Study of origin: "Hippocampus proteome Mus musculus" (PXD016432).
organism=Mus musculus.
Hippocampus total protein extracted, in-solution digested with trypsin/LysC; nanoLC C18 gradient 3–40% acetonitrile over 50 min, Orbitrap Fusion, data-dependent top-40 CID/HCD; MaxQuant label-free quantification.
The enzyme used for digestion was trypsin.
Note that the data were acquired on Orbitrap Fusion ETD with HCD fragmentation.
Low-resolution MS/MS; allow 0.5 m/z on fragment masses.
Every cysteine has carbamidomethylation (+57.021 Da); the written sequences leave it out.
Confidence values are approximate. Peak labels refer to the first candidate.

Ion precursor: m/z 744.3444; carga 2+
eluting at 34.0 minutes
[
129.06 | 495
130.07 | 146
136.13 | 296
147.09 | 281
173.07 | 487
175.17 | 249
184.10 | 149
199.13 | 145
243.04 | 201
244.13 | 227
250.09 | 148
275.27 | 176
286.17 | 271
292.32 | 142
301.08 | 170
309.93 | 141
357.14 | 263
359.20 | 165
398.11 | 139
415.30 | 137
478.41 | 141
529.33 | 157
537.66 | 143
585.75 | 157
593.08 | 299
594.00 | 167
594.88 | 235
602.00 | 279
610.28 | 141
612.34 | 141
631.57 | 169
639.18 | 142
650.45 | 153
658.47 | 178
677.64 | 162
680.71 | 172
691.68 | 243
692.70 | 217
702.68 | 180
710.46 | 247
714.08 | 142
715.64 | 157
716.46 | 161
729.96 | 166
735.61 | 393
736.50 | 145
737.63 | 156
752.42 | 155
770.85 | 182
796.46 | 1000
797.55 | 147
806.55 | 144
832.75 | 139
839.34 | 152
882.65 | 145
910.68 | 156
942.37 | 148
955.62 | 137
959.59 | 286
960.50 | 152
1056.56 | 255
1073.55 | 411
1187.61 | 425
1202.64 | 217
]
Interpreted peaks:
- y1 +K, 147.09
- y2 +K, 275.27
- y6, 796.46
- y7 +Y, 959.59
- y8 +N, 1073.55
- y9 +E, 1202.64
- y9²⁺, 602.00
- y10²⁺ +I, 658.47
- b1 +[Carbamyl]-E, 173.07
- b2 +I, 286.17
- b3 +E, 415.30
- b4 +N, 529.33
- y1-H2O, 129.06
- y8-NH3, 1056.56
- p-H2O²⁺, 735.61
- imm Y, 136.13
- y6+i, 797.55
- y7+i, 960.50
Proposed sequence: [Carbamyl]-EIENYPTCYKK
Match probability: 0.90
Elemental formula: C65H98N16O22S
Monoisotopic mass: 1486.6762 Da
Explained intensity: 41%
Backbone bonds with an ion: 7 of 10
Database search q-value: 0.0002
From protein: Gamma-soluble NSF attachment protein (Napg, Q9CWZ7)
Protein's organism: Mus musculus
Measured neutral mass: 1486.674 Da
Stretches of unproven order: P6-Y9